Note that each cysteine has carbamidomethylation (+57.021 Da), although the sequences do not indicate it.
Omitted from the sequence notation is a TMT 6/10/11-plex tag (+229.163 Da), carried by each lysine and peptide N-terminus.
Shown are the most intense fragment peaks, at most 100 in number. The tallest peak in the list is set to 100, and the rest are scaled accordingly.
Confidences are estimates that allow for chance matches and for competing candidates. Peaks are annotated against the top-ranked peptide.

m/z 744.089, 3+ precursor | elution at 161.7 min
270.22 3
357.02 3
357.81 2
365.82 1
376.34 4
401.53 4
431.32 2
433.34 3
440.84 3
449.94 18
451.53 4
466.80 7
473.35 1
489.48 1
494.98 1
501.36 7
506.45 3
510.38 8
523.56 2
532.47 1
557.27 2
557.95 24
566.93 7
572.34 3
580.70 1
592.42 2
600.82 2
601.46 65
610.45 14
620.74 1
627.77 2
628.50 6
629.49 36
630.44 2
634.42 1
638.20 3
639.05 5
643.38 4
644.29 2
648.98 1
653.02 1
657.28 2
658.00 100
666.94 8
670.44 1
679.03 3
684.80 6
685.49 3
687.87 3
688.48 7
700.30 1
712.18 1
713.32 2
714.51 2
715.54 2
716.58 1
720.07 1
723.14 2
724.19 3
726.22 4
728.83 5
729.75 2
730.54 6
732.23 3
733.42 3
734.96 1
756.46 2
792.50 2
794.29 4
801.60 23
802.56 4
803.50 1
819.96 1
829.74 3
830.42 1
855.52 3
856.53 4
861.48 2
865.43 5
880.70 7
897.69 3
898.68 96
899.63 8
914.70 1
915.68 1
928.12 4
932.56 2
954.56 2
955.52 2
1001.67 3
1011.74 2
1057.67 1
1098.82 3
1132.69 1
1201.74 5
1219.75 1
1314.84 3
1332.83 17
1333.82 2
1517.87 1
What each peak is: 376.34 (y1 +K), 433.34 (y2 +G), 629.49 (y4 +PV), 730.54 (y5 +T), 801.60 (y6 +A), 898.68 (y7 +P), 449.94 (y7²⁺), 506.45 (y8²⁺ +L), 1098.82 (y9 +S), 685.49 (y12²⁺ +ASL), 733.42 (b5), 932.56 (b7 +QA), 1132.69 (b9 +SL), 566.93 (b9²⁺), 1219.75 (b10 +S), 610.45 (b10²⁺), 1332.83 (b11 +L), 666.94 (b11²⁺), 928.12 (b17²⁺), 880.70 (y7-H2O), 557.95 (b9-H2O²⁺), 601.46 (b10-H2O²⁺), 658.00 (b11-H2O²⁺), 630.44 (y4 M+1), 802.56 (y6 M+1), 1333.82 (b11 M+1)
Assignment: MDSAVQASLSLPATPVGK 0.99
Modified residues: only the fixed ones; Calculated monoisotopic mass: 2229.2444 Da; Backbone bonds with an ion: 11 of 17; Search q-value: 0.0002; Organism: Homo sapiens; Precursor neutral mass: 2229.245 Da

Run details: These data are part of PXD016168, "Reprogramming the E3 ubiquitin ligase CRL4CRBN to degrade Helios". The biological source of the sample is Homo sapiens. Recorded for this sample: run type: fraction series; strain: Jurkat; material: cells; health: T-cell acute lymphoblastic leukemia cell line; time: 4 hours; tmt channels: vehicle (DMSO) x3, ALV1 1 µM, ALV2 1 µM; fraction: 18. The peptides come from proteins digested with trypsin. Acquisition: CID on Orbitrap Fusion Lumos. Expect fragment mass errors of up to 0.5 m/z.